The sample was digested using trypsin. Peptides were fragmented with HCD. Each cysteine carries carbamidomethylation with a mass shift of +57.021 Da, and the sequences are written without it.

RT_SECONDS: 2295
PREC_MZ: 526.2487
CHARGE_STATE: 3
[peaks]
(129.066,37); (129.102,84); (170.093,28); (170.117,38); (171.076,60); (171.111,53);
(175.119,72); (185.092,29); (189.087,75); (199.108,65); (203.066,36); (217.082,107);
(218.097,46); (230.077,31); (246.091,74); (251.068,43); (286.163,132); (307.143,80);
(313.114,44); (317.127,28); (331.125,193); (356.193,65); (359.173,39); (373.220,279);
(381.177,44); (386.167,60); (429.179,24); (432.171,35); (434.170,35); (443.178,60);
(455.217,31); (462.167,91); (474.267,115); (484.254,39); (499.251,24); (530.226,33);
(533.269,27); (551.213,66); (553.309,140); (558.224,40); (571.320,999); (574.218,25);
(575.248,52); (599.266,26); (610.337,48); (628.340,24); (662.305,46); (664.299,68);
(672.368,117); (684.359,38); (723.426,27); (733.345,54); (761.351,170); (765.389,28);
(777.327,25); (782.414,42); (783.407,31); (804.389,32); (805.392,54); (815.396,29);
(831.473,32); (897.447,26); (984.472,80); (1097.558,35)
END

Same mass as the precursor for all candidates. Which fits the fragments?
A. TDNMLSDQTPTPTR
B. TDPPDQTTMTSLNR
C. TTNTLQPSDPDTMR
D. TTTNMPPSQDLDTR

TDNMLSDQTPTPTR, option A.

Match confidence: 0.99
Ions assigned: 571.320 = y5; 373.220 = y3; 331.125 = b3; 553.309 = y5-H2O; 286.163 = y5^2+; 672.368 = y6; 474.267 = y4; 217.082 = b2; 462.167 = b4; 984.472 = y9-H2O; 189.087 = a2; 246.091 = internal NM; 175.119 = y1; 356.193 = y3-NH3; 199.108 = internal TP; 171.111 = internal TP-CO; 575.248 = b5; 218.097 = internal NM-CO; 313.114 = b3-H2O; 782.414 = y7-H2O; 558.224 = b5-NH3; 359.173 = internal NML; 203.066 = internal SD; 1097.558 = y10-H2O; 432.171 = internal SDQT; 434.170 = a4; 783.407 = y7-NH3; 230.077 = internal DN; 897.447 = y8-H2O